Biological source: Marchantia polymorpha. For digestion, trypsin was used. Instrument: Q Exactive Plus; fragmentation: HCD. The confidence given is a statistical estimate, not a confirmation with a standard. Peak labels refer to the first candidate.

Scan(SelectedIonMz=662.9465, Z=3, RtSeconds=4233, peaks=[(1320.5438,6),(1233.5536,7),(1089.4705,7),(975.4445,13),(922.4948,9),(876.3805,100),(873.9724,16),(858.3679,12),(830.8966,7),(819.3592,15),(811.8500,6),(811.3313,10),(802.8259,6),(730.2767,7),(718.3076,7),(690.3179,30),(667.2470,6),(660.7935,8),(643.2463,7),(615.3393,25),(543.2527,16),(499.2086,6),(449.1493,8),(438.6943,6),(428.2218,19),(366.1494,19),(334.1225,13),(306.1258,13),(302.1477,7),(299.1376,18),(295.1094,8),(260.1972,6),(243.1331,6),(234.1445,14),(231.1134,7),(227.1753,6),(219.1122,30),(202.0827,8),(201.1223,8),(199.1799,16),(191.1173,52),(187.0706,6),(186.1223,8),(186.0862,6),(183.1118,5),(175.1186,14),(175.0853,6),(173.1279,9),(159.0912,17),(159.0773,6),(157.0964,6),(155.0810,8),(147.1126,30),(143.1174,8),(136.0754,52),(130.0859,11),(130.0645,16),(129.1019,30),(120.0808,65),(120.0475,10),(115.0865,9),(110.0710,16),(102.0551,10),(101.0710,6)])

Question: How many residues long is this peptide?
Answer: The peptide is 18 residues long.

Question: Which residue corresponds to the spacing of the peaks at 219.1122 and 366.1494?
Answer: They sit 147.0372 apart, and that matches methionine (M) with oxidation (residue mass 147.0354).

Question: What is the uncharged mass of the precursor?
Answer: Mass (neutral) 1985.818 Da, computed as (m/z − 1.00728) × 3.

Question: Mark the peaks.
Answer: imm. E 102.0551; imm. H 110.0710; imm. F 120.0808; y1-H2O 129.1019; y1-NH3 130.0859; y1 147.1126; int VG 157.0964; int GE-CO 159.0773; imm. W 159.0912; int GE 187.0706; a2 191.1173; int SN 202.0827; b2 219.1122; y2 234.1445; int FM[Oxidation] 295.1094; b3-CH4SO 302.1477; int M[Oxidation]W-CO 306.1258; int M[Oxidation]W 334.1225; b3 366.1494; y4 428.2218; y8²⁺ 438.6943; int M[Oxidation]WD 449.1493; y5 543.2527; y13²⁺ 660.7935; b5 667.2470; y6 690.3179; y14²⁺ 718.3076; y15-NH3²⁺ 802.8259; y7 819.3592; y8-H2O 858.3679; y8 876.3805; y9 975.4445; y12 1233.5536

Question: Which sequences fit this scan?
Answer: AFM[Oxidation]WDSGSNVGEFDGHSK - almost certain, 99%